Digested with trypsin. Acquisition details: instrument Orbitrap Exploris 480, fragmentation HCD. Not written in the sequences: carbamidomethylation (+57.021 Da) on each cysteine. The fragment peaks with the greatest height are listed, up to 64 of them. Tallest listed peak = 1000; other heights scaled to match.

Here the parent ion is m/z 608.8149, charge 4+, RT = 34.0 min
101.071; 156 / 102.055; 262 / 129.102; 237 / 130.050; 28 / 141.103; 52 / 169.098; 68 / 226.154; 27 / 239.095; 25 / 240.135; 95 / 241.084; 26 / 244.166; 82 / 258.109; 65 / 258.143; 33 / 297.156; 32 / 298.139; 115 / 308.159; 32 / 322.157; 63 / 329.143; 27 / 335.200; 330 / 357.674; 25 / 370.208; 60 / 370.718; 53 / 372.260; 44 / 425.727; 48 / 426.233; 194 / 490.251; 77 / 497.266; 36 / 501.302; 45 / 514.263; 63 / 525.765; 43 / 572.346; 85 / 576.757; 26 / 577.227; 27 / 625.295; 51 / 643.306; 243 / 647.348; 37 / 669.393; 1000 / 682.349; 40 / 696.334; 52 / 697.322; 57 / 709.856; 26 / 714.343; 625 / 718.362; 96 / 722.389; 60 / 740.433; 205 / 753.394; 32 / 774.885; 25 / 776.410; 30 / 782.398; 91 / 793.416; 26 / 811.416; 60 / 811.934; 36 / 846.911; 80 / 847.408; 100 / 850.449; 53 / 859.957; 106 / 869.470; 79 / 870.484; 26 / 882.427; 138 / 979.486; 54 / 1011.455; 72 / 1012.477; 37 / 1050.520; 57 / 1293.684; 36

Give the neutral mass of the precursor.
Taking the proton mass 1.00728 off the m/z and then multiplying by 4 gives 2431.230 Da.

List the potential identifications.
KQQEEAPAEKPAQQEAPAEKPK
Chance of being right: 99%

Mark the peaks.
* 101.071 = immonium Q
* 102.055 = immonium E
* 129.102 = y1-18
* 141.103 = AP-28 internal
* 169.098 = AP internal
* 226.154 = y2-18
* 240.135 = b2-17
* 244.166 = y2
* 258.109 = QE internal
* 258.143 = EK internal
* 297.156 = PAQ internal
* 298.139 = EAP internal
* 322.157 = b5^2+
* 329.143 = QEA internal
* 335.200 = y6^2+
* 357.674 = b6^2+
* 370.718 = y7^2+
* 372.260 = y3
* 426.233 = y8-18^2+
* 501.302 = y4
* 514.263 = b4
* 572.346 = y5
* 625.295 = b5-18
* 643.306 = b5
* 647.348 = y12^2+
* 669.393 = y6
* 696.334 = b6-18
* 697.322 = b6-17
* 709.856 = b13-17^2+
* 714.343 = b6
* 718.362 = b13^2+
* 740.433 = y7
* 782.398 = b14^2+
* 811.416 = p^3+
* 846.911 = b15^2+
* 847.408 = b15^2+ isotope
* 859.957 = y16^2+
* 869.470 = y8
* 882.427 = b8
* 1293.684 = y12

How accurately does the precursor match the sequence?
The expected m/z is 608.8159, making the error -1.6 ppm.

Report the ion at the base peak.
The m/z 669.393 peak is y6, meaning the last 6 residues (PAEKPK), charge 1+.

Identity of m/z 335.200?
The peak at m/z 335.200 comes from y6^2+, that is, the last 6 residues (PAEKPK), charge 2+.